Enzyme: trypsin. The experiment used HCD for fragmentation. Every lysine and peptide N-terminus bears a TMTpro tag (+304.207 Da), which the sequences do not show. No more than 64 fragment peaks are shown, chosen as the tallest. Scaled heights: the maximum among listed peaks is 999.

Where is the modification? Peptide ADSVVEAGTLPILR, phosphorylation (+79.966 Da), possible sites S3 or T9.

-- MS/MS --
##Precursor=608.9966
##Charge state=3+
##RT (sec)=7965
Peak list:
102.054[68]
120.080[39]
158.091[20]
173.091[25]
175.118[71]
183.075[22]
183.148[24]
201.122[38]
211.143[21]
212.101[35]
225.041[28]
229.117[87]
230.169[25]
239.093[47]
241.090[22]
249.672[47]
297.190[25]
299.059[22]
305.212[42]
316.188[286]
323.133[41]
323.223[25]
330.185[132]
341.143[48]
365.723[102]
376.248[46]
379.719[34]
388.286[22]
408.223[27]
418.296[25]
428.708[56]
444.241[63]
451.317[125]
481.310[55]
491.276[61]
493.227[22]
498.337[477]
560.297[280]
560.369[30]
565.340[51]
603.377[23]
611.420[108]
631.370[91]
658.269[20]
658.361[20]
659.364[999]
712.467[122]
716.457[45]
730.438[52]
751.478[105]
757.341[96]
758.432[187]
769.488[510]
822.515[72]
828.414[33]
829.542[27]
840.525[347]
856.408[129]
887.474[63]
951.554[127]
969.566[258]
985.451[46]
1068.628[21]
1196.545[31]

It is S3, and not T9, that fits y(7)+ at 769.488, y(8)+ at 840.525 and y(9)+ at 969.566. Modified at S3: ADS(ph)VVEAGTLPILR.

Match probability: 99%
Fragment annotation:
  175.12 y(1)+
  498.34 y(4)+
  249.67 y(4)++
  611.42 y(5)+
  712.47 y(6)+
  769.49 y(7)+
  840.53 y(8)+
  969.57 y(9)+
  1068.63 y(10)+
  376.25 b(1)+
  491.28 b(2)+
  658.27 b(3)+
  757.34 b(4)+
  856.41 b(5)+
  985.45 b(6)+
  158.09 y(1)-NH3+
  481.31 y(4)-NH3+
  751.48 y(7)-H2O+
  822.52 y(8)-H2O+
  951.55 y(9)-H2O+
  560.30 b(3)-H3PO4+
  659.36 b(4)-H3PO4+
  758.43 b(5)-H3PO4+
  887.47 b(6)-H3PO4+
  1196.55 b(9)-H2O+
  828.41 a(5)+
  183.15 internal LP-CO
  201.12 internal VE-CO
  211.14 internal LP
  229.12 internal VE
  102.05 imm. E
  305.21 whole tag